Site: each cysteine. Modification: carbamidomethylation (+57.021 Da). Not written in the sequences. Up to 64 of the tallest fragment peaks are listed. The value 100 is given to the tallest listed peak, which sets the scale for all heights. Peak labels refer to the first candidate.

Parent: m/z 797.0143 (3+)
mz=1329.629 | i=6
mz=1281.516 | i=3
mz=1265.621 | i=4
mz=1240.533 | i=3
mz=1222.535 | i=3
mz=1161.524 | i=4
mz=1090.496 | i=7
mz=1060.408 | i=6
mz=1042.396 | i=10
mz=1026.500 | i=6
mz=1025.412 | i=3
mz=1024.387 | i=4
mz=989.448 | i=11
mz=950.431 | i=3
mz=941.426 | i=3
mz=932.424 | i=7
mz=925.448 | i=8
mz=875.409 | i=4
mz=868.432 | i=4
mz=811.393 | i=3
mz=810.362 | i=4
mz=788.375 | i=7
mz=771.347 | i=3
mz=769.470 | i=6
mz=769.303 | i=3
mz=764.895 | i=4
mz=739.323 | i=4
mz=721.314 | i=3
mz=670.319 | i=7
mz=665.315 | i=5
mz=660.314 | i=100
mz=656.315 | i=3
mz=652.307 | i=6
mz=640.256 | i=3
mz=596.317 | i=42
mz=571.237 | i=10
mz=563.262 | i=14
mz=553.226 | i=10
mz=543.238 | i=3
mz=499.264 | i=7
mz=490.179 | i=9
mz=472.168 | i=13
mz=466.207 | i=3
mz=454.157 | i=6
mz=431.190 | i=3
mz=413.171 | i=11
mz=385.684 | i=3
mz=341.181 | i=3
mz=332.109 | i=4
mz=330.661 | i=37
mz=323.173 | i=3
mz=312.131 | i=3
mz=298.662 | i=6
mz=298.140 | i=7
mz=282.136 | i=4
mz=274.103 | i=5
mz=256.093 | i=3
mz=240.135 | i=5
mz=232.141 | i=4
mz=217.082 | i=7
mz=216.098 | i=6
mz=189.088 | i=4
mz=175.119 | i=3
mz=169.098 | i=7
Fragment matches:
175.119  y1 +R
232.141  y2 +G
466.207  y4 +SM[Oxidation]
563.262  y5 +P
282.136  y5 2+
660.314  y6 +P
330.661  y6 2+
788.375  y7 +Q
875.409  y8 +S
932.424  y9 +G
989.448  y10 +G
1090.496  y11 +T
1161.524  y12 +A
1329.629  y14 +PA
665.315  y14 2+
950.431  y20 2+
217.082  b2 +SE
332.109  b3 +D
490.179  b5 +GT
1060.408  b11
499.264  y5-CH4SO
596.317  y6-CH4SO
298.662  y6-CH4SO 2+
771.347  y7-NH3
385.684  y7-H2O 2+
868.432  y9-CH4SO
925.448  y10-CH4SO
1026.500  y11-CH4SO
1265.621  y14-CH4SO
656.315  y14-H2O 2+
941.426  y20-H2O 2+
472.168  b5-H2O
640.256  b7-H2O
769.303  b8-H2O
1042.396  b11-H2O
1281.516  b14-H2O
189.088  a2
169.098  internal-PA
216.098  internal-SQ
240.135  internal-PAA
256.093  internal-DGT-H2O
274.103  internal-DGT
298.140  internal-PAE
323.173  internal-QPP
341.181  internal-TPAA
413.171  internal-PAED
571.237  internal-PAEDGT
Matches:
1. SEDGTPAEDGTPAATGGSQPPSM[Oxidation]GR (confidence 99%)
Modifications: oxidation on M23
Molecular formula: C94H149N29O42S
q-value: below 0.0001
Precursor neutral mass: 2388.021 Da
Order not fixed by the main ion series: S1-E2, G4-T5, P6-T11, P12-A13, S22-M23

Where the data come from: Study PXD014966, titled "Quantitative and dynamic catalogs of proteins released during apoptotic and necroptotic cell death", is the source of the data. The sample originates from Homo sapiens. Sample details: treatment: vehicle (DMSO); time: 7 h; method: label-free. Proteolysis was carried out with trypsin. MS/MS fragmentation: HCD.